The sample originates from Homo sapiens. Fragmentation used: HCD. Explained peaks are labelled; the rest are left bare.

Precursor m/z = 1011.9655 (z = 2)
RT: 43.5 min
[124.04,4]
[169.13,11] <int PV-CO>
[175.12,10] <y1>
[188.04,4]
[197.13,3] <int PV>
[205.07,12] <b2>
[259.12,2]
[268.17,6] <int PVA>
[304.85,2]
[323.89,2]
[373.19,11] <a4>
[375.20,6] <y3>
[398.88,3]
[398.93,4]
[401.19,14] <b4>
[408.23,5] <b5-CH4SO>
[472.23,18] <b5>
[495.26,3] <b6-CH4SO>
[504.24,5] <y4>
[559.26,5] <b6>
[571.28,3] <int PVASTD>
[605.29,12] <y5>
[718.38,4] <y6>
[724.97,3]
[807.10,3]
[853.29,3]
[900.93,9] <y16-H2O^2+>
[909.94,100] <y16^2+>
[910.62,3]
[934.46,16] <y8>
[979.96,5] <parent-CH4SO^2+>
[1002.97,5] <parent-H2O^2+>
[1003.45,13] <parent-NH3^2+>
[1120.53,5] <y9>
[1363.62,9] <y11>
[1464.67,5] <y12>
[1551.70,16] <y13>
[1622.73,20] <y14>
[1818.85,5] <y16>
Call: GM[Oxidation]PVASTDQWSELTEAER 99%
Mods: oxidation on M2
Mass error: +8.1 ppm
Matched intensity: 90%
Bond coverage: 12 of 17
Neutral mass: 2021.916 Da
Order not fixed by the main ion series: G1-M2, P3-V4, D8-Q9, S11-E12, A16-E17